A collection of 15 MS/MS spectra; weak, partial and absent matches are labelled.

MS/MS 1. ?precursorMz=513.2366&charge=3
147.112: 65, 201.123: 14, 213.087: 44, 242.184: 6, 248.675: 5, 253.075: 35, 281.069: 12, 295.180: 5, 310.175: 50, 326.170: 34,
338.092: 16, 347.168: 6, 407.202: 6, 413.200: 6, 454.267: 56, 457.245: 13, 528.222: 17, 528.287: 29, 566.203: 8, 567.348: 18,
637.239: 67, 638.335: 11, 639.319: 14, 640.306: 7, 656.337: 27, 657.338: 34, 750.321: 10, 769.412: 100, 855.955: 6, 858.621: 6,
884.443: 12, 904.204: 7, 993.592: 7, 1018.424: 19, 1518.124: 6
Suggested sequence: C(pyrocam)HGVEALMHLMEK
Confidence in the match: moderate
Next best: -
Measured neutral mass: 1536.688 Da
Labelled peaks:
147.112: 65 (y(1)), 201.123: 14 (?), 213.087: 44 (?), 242.184: 6 (?), 248.675: 5 (?), 253.075: 35 (a(2)), 281.069: 12 (b(2)), 295.180: 5 (?), 310.175: 50 (?), 326.170: 34 (?),
338.092: 16 (b(3)), 347.168: 6 (?), 407.202: 6 (?), 413.200: 6 (?), 454.267: 56 (?), 457.245: 13 (?), 528.222: 17 (?), 528.287: 29 (?), 566.203: 8 (b(5)), 567.348: 18 (?),
637.239: 67 (b(6)), 638.335: 11 (?), 639.319: 14 (y(5)-H2O), 640.306: 7 (y(5)-NH3), 656.337: 27 (?), 657.338: 34 (y(5)), 750.321: 10 (b(7)), 769.412: 100 (?), 855.955: 6 (?), 858.621: 6 (?),
884.443: 12 (y(7)-NH3), 904.204: 7 (?), 993.592: 7 (?), 1018.424: 19 (b(9)), 1518.124: 6 (?)

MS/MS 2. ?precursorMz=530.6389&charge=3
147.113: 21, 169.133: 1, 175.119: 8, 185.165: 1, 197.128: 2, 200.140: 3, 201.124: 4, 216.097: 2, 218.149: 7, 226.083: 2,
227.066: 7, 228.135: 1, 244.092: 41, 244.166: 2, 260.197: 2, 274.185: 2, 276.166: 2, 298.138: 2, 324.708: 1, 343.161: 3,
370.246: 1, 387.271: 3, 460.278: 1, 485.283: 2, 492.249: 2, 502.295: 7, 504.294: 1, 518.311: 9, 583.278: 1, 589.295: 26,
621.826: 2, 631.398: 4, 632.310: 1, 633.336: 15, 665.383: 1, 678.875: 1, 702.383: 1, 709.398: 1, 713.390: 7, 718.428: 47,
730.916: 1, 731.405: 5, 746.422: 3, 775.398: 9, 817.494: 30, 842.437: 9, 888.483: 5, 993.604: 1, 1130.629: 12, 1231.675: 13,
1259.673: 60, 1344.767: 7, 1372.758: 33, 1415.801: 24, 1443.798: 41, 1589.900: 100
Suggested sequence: RLFSELLRN(deam)ELAK
Confidence in the match: very strong
Next best: -
Measured neutral mass: 1588.895 Da
Labelled peaks:
147.113: 21 (y(1)), 169.133: 1 (?), 175.119: 8 (?), 185.165: 1 (?), 197.128: 2 (?), 200.140: 3 (y(2)-H2O), 201.124: 4 (y(2)-NH3), 216.097: 2 (?), 218.149: 7 (y(2)), 226.083: 2 (?),
227.066: 7 (?), 228.135: 1 (?), 244.092: 41 (?), 244.166: 2 (?), 260.197: 2 (?), 274.185: 2 (?), 276.166: 2 (?), 298.138: 2 (?), 324.708: 1 (?), 343.161: 3 (?),
370.246: 1 (?), 387.271: 3 (?), 460.278: 1 (y(4)), 485.283: 2 (?), 492.249: 2 (?), 502.295: 7 (?), 504.294: 1 (b(4)), 518.311: 9 (?), 583.278: 1 (?), 589.295: 26 (?),
621.826: 2 (b(10)-NH3^2), 631.398: 4 (?), 632.310: 1 (?), 633.336: 15 (b(5)), 665.383: 1 (?), 678.875: 1 (?), 702.383: 1 (?), 709.398: 1 (?), 713.390: 7 (y(6)-H2O), 718.428: 47 (a(6)),
730.916: 1 (?), 731.405: 5 (y(6)), 746.422: 3 (b(6)), 775.398: 9 (?), 817.494: 30 (?), 842.437: 9 (?), 888.483: 5 (?), 993.604: 1 (?), 1130.629: 12 (b(9)), 1231.675: 13 (a(10)),
1259.673: 60 (b(10)), 1344.767: 7 (a(11)), 1372.758: 33 (b(11)), 1415.801: 24 (y(12)-H2O), 1443.798: 41 (b(12)), 1589.900: 100 (prec)

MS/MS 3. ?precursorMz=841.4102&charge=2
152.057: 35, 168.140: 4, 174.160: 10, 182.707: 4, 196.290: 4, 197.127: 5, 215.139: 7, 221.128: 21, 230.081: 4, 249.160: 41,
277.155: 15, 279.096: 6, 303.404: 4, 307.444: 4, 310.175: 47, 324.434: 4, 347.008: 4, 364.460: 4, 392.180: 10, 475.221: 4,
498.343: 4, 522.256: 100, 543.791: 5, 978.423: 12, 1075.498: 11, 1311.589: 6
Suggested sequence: YLDTLGYYAVPDYK selected as M+1
Confidence in the match: moderate
Next best: -
Measured neutral mass: 1680.806 Da (M+1 peak)
Labelled peaks:
152.057: 35 (?), 168.140: 4 (?), 174.160: 10 (?), 182.707: 4 (?), 196.290: 4 (?), 197.127: 5 (internal VP), 215.139: 7 (internal TL), 221.128: 21 (?), 230.081: 4 (?), 249.160: 41 (a(2)),
277.155: 15 (b(2)), 279.096: 6 (internal DY), 303.404: 4 (?), 307.444: 4 (?), 310.175: 47 (y(2)), 324.434: 4 (?), 347.008: 4 (?), 364.460: 4 (?), 392.180: 10 (b(3)), 475.221: 4 (b(4)-H2O),
498.343: 4 (?), 522.256: 100 (y(4)), 543.791: 5 (?), 978.423: 12 (?), 1075.498: 11 (y(9)), 1311.589: 6 (?)

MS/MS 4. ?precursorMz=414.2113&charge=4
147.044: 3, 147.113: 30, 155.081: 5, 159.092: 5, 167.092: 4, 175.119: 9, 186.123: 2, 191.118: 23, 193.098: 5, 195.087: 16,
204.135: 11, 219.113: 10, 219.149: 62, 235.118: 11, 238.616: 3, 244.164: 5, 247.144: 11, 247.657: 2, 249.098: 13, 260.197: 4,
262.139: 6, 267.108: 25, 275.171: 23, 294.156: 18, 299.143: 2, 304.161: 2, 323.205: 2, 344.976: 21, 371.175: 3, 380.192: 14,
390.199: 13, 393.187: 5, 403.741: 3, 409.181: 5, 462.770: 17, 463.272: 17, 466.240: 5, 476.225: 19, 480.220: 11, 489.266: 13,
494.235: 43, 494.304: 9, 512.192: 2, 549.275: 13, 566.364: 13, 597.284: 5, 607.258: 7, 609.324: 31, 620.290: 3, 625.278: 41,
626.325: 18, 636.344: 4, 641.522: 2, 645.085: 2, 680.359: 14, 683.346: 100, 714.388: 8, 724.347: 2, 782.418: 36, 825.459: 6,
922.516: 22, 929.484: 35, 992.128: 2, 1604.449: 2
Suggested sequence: EHINMVFVGHVDAGK selected as M+1
Confidence in the match: very strong
Next best: -
Measured neutral mass: 1652.816 Da (M+1 peak)
Labelled peaks:
147.044: 3 (?), 147.113: 30 (y(1)), 155.081: 5 (?), 159.092: 5 (?), 167.092: 4 (internal GH-CO), 175.119: 9 (?), 186.123: 2 (y(2)-H2O), 191.118: 23 (?), 193.098: 5 (?), 195.087: 16 (internal GH),
204.135: 11 (y(2)), 219.113: 10 (?), 219.149: 62 (internal VF-CO), 235.118: 11 (?), 238.616: 3 (b(4)-H2O^2), 244.164: 5 (?), 247.144: 11 (internal VF), 247.657: 2 (?), 249.098: 13 (b(2)-H2O), 260.197: 4 (?),
262.139: 6 (?), 267.108: 25 (b(2)), 275.171: 23 (y(3)), 294.156: 18 (internal VGH), 299.143: 2 (?), 304.161: 2 (?), 323.205: 2 (?), 344.976: 21 (?), 371.175: 3 (?), 380.192: 14 (b(3)),
390.199: 13 (y(4)), 393.187: 5 (?), 403.741: 3 (?), 409.181: 5 (internal GHVD), 462.770: 17 (?), 463.272: 17 (?), 466.240: 5 (a(4)), 476.225: 19 (b(4)-H2O), 480.220: 11 (?), 489.266: 13 (y(5)),
494.235: 43 (b(4)), 494.304: 9 (?), 512.192: 2 (?), 549.275: 13 (?), 566.364: 13 (?), 597.284: 5 (a(5)), 607.258: 7 (?), 609.324: 31 (?), 620.290: 3 (?), 625.278: 41 (b(5)),
626.325: 18 (y(6)), 636.344: 4 (?), 641.522: 2 (?), 645.085: 2 (?), 680.359: 14 (?), 683.346: 100 (y(7)), 714.388: 8 (?), 724.347: 2 (b(6)), 782.418: 36 (y(8)), 825.459: 6 (?),
922.516: 22 (?), 929.484: 35 (y(9)), 992.128: 2 (?), 1604.449: 2 (?)

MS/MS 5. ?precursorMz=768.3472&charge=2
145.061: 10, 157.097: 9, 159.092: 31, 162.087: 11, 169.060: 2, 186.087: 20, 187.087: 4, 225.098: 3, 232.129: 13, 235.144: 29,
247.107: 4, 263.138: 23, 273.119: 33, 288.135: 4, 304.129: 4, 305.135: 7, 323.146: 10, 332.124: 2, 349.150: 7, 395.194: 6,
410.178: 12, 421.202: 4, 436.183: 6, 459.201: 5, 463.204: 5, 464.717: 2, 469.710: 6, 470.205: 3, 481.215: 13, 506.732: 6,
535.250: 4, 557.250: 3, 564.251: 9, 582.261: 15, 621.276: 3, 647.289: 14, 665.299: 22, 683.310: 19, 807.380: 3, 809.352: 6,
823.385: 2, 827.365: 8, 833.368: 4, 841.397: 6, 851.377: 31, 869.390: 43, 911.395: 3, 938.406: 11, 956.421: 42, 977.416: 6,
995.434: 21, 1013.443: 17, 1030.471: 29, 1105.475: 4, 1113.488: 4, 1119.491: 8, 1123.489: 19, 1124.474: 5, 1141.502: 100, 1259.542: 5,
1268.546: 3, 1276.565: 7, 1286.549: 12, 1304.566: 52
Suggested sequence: no peptide assigned
Measured neutral mass: 1534.680 Da

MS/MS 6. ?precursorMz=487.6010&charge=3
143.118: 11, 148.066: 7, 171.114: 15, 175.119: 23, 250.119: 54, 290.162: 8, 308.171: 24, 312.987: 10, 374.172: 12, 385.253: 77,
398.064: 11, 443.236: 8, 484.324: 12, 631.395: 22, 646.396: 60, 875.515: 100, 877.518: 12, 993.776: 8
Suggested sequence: NYGLHPFFVPIR selected as M+1
Confidence in the match: strong
Next best: -
Measured neutral mass: 1459.781 Da (M+1 peak)
Labelled peaks:
143.118: 11 (internal GL-CO), 148.066: 7 (?), 171.114: 15 (internal GL), 175.119: 23 (y(1)), 250.119: 54 (a(2)), 290.162: 8 (?), 308.171: 24 (internal GLH), 312.987: 10 (?), 374.172: 12 (?), 385.253: 77 (y(3)),
398.064: 11 (?), 443.236: 8 (?), 484.324: 12 (y(4)), 631.395: 22 (y(5)), 646.396: 60 (?), 875.515: 100 (y(7)), 877.518: 12 (?), 993.776: 8 (?)

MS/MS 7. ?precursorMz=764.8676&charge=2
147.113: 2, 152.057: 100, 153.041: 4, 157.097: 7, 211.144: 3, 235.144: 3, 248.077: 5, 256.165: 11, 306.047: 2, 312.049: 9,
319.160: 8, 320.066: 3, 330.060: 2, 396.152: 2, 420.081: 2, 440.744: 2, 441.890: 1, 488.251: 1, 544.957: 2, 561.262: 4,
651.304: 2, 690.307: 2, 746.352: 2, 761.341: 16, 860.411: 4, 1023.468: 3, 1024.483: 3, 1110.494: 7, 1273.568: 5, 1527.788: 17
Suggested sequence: GVVYSYVAENQN(deam)GK
Confidence in the match: strong
Next best: -
Measured neutral mass: 1527.721 Da
Labelled peaks:
147.113: 2 (y(1)), 152.057: 100 (?), 153.041: 4 (?), 157.097: 7 (b(2)), 211.144: 3 (?), 235.144: 3 (?), 248.077: 5 (?), 256.165: 11 (b(3)), 306.047: 2 (?), 312.049: 9 (?),
319.160: 8 (y(3)), 320.066: 3 (?), 330.060: 2 (?), 396.152: 2 (?), 420.081: 2 (?), 440.744: 2 (?), 441.890: 1 (?), 488.251: 1 (b(5)-H2O), 544.957: 2 (?), 561.262: 4 (y(5)),
651.304: 2 (?), 690.307: 2 (y(6)), 746.352: 2 (?), 761.341: 16 (y(7)), 860.411: 4 (y(8)), 1023.468: 3 (y(9)), 1024.483: 3 (?), 1110.494: 7 (y(10)), 1273.568: 5 (y(11)), 1527.788: 17 (?)

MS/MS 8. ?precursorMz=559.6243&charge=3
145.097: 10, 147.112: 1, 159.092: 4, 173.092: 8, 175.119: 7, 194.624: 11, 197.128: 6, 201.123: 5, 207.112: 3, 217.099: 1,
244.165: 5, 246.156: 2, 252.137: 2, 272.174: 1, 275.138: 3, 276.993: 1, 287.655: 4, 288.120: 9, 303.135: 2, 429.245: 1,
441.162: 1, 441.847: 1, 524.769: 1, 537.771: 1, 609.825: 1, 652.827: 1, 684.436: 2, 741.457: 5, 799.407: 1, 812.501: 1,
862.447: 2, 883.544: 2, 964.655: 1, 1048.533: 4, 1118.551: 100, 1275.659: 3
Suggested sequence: TADIGGLWNYRPGQK selected as M+1
Confidence in the match: very strong
Next best: -
Measured neutral mass: 1675.851 Da (M+1 peak)
Labelled peaks:
145.097: 10 (a(2)), 147.112: 1 (y(1)), 159.092: 4 (imm W), 173.092: 8 (b(2)), 175.119: 7 (?), 194.624: 11 (?), 197.128: 6 (?), 201.123: 5 (?), 207.112: 3 (?), 217.099: 1 (?),
244.165: 5 (?), 246.156: 2 (?), 252.137: 2 (?), 272.174: 1 (?), 275.138: 3 (?), 276.993: 1 (?), 287.655: 4 (?), 288.120: 9 (b(3)), 303.135: 2 (?), 429.245: 1 (y(4)),
441.162: 1 (?), 441.847: 1 (?), 524.769: 1 (y(8)^2), 537.771: 1 (?), 609.825: 1 (y(10)^2), 652.827: 1 (?), 684.436: 2 (?), 741.457: 5 (?), 799.407: 1 (?), 812.501: 1 (?),
862.447: 2 (y(7)), 883.544: 2 (?), 964.655: 1 (?), 1048.533: 4 (y(8)), 1118.551: 100 (?), 1275.659: 3 (y(11))

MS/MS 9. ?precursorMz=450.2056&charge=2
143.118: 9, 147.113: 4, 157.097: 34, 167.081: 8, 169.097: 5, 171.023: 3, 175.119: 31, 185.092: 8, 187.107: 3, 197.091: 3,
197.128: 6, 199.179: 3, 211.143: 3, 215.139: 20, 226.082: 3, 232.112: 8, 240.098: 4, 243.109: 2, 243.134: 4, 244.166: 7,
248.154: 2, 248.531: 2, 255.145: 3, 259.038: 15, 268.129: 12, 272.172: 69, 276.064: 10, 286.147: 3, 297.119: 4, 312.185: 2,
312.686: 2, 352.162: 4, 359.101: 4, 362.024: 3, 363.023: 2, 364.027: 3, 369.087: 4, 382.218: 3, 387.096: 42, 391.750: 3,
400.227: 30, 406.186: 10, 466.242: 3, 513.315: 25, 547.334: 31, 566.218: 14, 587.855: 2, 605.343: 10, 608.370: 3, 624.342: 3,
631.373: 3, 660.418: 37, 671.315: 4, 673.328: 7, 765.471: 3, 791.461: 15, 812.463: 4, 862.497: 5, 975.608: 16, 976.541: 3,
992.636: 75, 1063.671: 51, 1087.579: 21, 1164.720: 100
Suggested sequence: C(cam)DQ(-nh3)LQPR
Confidence in the match: moderate
Next best: -
Measured neutral mass: 898.397 Da
Labelled peaks:
143.118: 9 (?), 147.113: 4 (?), 157.097: 34 (?), 167.081: 8 (?), 169.097: 5 (?), 171.023: 3 (?), 175.119: 31 (y(1)), 185.092: 8 (?), 187.107: 3 (?), 197.091: 3 (?),
197.128: 6 (?), 199.179: 3 (?), 211.143: 3 (?), 215.139: 20 (?), 226.082: 3 (?), 232.112: 8 (?), 240.098: 4 (?), 243.109: 2 (?), 243.134: 4 (?), 244.166: 7 (?),
248.154: 2 (?), 248.531: 2 (?), 255.145: 3 (y(2)-NH3), 259.038: 15 (?), 268.129: 12 (?), 272.172: 69 (y(2)), 276.064: 10 (b(2)), 286.147: 3 (?), 297.119: 4 (?), 312.185: 2 (?),
312.686: 2 (?), 352.162: 4 (?), 359.101: 4 (a(3)), 362.024: 3 (?), 363.023: 2 (?), 364.027: 3 (?), 369.087: 4 (b(3)-H2O), 382.218: 3 (y(3)-H2O), 387.096: 42 (b(3)), 391.750: 3 (?),
400.227: 30 (y(3)), 406.186: 10 (?), 466.242: 3 (?), 513.315: 25 (y(4)), 547.334: 31 (?), 566.218: 14 (?), 587.855: 2 (?), 605.343: 10 (?), 608.370: 3 (?), 624.342: 3 (y(5)),
631.373: 3 (?), 660.418: 37 (?), 671.315: 4 (?), 673.328: 7 (?), 765.471: 3 (?), 791.461: 15 (?), 812.463: 4 (?), 862.497: 5 (?), 975.608: 16 (?), 976.541: 3 (?),
992.636: 75 (?), 1063.671: 51 (?), 1087.579: 21 (?), 1164.720: 100 (?)

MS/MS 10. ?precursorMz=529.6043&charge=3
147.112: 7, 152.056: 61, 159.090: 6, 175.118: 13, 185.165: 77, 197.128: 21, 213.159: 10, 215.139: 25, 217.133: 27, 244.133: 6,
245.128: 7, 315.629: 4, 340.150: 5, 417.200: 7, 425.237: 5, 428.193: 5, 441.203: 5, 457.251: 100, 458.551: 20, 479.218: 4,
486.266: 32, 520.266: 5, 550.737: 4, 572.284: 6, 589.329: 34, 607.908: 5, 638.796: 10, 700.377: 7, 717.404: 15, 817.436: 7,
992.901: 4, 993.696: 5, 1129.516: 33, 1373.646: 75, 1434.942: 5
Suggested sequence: VIPFNDAEKDPNAR selected as M+1
Confidence in the match: very strong
Next best: -
Measured neutral mass: 1585.791 Da (M+1 peak)
Labelled peaks:
147.112: 7 (?), 152.056: 61 (?), 159.090: 6 (?), 175.118: 13 (y(1)), 185.165: 77 (a(2)), 197.128: 21 (?), 213.159: 10 (b(2)), 215.139: 25 (?), 217.133: 27 (internal PF-CO), 244.133: 6 (?),
245.128: 7 (internal PF), 315.629: 4 (?), 340.150: 5 (?), 417.200: 7 (?), 425.237: 5 (?), 428.193: 5 (?), 441.203: 5 (?), 457.251: 100 (y(4)), 458.551: 20 (y(12)^3), 479.218: 4 (?),
486.266: 32 (?), 520.266: 5 (?), 550.737: 4 (?), 572.284: 6 (y(5)), 589.329: 34 (?), 607.908: 5 (?), 638.796: 10 (y(11)^2), 700.377: 7 (y(6)), 717.404: 15 (?), 817.436: 7 (?),
992.901: 4 (?), 993.696: 5 (?), 1129.516: 33 (y(10)), 1373.646: 75 (y(12)), 1434.942: 5 (?)

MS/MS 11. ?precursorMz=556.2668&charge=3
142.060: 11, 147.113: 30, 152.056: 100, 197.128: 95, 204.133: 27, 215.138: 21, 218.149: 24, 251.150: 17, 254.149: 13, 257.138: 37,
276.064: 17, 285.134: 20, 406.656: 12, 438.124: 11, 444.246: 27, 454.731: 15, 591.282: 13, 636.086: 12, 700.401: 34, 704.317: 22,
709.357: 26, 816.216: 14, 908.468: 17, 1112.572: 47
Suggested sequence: EIQDC(cam)IAQAYRN(deam)GK
Confidence in the match: strong
Next best: -
Measured neutral mass: 1665.779 Da
Labelled peaks:
142.060: 11 (?), 147.113: 30 (y(1)), 152.056: 100 (?), 197.128: 95 (?), 204.133: 27 (y(2)), 215.138: 21 (a(2)), 218.149: 24 (?), 251.150: 17 (?), 254.149: 13 (?), 257.138: 37 (?),
276.064: 17 (?), 285.134: 20 (?), 406.656: 12 (?), 438.124: 11 (?), 444.246: 27 (?), 454.731: 15 (y(8)^2), 591.282: 13 (y(10)^2), 636.086: 12 (?), 700.401: 34 (?), 704.317: 22 (y(12)-NH3^2),
709.357: 26 (y(6)), 816.216: 14 (?), 908.468: 17 (y(8)), 1112.572: 47 (?)

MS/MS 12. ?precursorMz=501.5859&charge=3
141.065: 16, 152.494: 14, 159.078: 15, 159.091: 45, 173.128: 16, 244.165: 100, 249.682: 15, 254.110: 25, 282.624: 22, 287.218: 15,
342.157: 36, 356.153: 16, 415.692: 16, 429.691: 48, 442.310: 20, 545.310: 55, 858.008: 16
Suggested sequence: HTMHGFFVPGFPK selected as M+1
Confidence in the match: very strong
Next best: -
Measured neutral mass: 1501.736 Da (M+1 peak)
Labelled peaks:
141.065: 16 (?), 152.494: 14 (?), 159.078: 15 (?), 159.091: 45 (?), 173.128: 16 (?), 244.165: 100 (y(2)), 249.682: 15 (?), 254.110: 25 (b(4)^2), 282.624: 22 (b(5)^2), 287.218: 15 (?),
342.157: 36 (a(3)), 356.153: 16 (b(6)^2), 415.692: 16 (?), 429.691: 48 (b(7)^2), 442.310: 20 (?), 545.310: 55 (y(5)), 858.008: 16 (?)

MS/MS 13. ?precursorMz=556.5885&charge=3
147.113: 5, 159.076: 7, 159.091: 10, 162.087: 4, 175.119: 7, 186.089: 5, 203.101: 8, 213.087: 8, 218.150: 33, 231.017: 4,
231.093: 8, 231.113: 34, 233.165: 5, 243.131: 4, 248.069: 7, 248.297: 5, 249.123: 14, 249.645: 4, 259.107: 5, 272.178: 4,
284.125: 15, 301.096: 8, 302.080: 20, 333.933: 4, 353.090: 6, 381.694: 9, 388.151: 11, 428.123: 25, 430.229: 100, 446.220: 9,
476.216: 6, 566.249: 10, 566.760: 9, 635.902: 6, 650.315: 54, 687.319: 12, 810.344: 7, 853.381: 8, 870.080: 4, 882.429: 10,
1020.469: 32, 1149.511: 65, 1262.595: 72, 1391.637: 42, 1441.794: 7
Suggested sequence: EFELEQ(deam)ENTESRR
Confidence in the match: strong
Next best: -
Measured neutral mass: 1666.744 Da
Labelled peaks:
147.113: 5 (?), 159.076: 7 (?), 159.091: 10 (?), 162.087: 4 (?), 175.119: 7 (y(1)), 186.089: 5 (?), 203.101: 8 (?), 213.087: 8 (?), 218.150: 33 (?), 231.017: 4 (?),
231.093: 8 (?), 231.113: 34 (?), 233.165: 5 (?), 243.131: 4 (?), 248.069: 7 (?), 248.297: 5 (?), 249.123: 14 (a(2)), 249.645: 4 (?), 259.107: 5 (b(2)-H2O), 272.178: 4 (?),
284.125: 15 (?), 301.096: 8 (?), 302.080: 20 (?), 333.933: 4 (?), 353.090: 6 (?), 381.694: 9 (y(6)^2), 388.151: 11 (b(3)-H2O), 428.123: 25 (?), 430.229: 100 (?), 446.220: 9 (y(7)^2),
476.216: 6 (?), 566.249: 10 (y(9)-H2O^2), 566.760: 9 (?), 635.902: 6 (?), 650.315: 54 (?), 687.319: 12 (y(11)-H2O^2), 810.344: 7 (?), 853.381: 8 (?), 870.080: 4 (?), 882.429: 10 (?),
1020.469: 32 (y(8)), 1149.511: 65 (y(9)), 1262.595: 72 (y(10)), 1391.637: 42 (y(11)), 1441.794: 7 (?)

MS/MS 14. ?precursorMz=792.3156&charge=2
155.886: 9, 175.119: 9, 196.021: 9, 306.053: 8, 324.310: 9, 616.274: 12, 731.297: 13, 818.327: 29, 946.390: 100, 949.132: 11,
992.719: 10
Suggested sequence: GSSDYQGASN(deam)DYYR
Confidence in the match: strong
Next best: -
Measured neutral mass: 1582.617 Da
Labelled peaks:
155.886: 9 (?), 175.119: 9 (y(1)), 196.021: 9 (?), 306.053: 8 (?), 324.310: 9 (?), 616.274: 12 (y(4)), 731.297: 13 (y(5)), 818.327: 29 (y(6)), 946.390: 100 (y(8)), 949.132: 11 (?),
992.719: 10 (?)

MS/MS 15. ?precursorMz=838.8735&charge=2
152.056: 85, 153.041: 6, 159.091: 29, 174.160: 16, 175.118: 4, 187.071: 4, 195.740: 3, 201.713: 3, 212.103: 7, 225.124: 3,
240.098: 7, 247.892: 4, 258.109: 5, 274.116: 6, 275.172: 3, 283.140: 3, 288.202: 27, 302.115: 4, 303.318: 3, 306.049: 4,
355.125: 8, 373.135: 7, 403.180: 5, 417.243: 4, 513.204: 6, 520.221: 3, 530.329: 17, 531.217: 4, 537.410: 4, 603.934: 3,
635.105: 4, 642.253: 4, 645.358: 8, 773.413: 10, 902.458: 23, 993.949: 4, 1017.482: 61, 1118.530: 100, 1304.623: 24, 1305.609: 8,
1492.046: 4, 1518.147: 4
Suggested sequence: EGADWTDQ(deam)QDLELR
Confidence in the match: strong
Next best: -
Measured neutral mass: 1675.732 Da
Labelled peaks:
152.056: 85 (?), 153.041: 6 (?), 159.091: 29 (imm W), 174.160: 16 (?), 175.118: 4 (y(1)), 187.071: 4 (b(2)), 195.740: 3 (?), 201.713: 3 (?), 212.103: 7 (?), 225.124: 3 (?),
240.098: 7 (b(3)-H2O), 247.892: 4 (?), 258.109: 5 (b(3)), 274.116: 6 (internal DW-CO), 275.172: 3 (?), 283.140: 3 (?), 288.202: 27 (y(2)), 302.115: 4 (internal DW), 303.318: 3 (?), 306.049: 4 (?),
355.125: 8 (b(4)-H2O), 373.135: 7 (b(4)), 403.180: 5 (?), 417.243: 4 (y(3)), 513.204: 6 (?), 520.221: 3 (?), 530.329: 17 (y(4)), 531.217: 4 (?), 537.410: 4 (?), 603.934: 3 (?),
635.105: 4 (?), 642.253: 4 (b(6)-H2O), 645.358: 8 (y(5)), 773.413: 10 (y(6)), 902.458: 23 (y(7)), 993.949: 4 (?), 1017.482: 61 (y(8)), 1118.530: 100 (y(9)), 1304.623: 24 (y(10)), 1305.609: 8 (?),
1492.046: 4 (?), 1518.147: 4 (?)

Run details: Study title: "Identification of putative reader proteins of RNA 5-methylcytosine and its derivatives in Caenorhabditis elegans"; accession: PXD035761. Sample origin: Caenorhabditis elegans. The digest was prepared with trypsin. Source instrument: Q Exactive. Charge deconvolution was applied to those fragments whose charge was readable.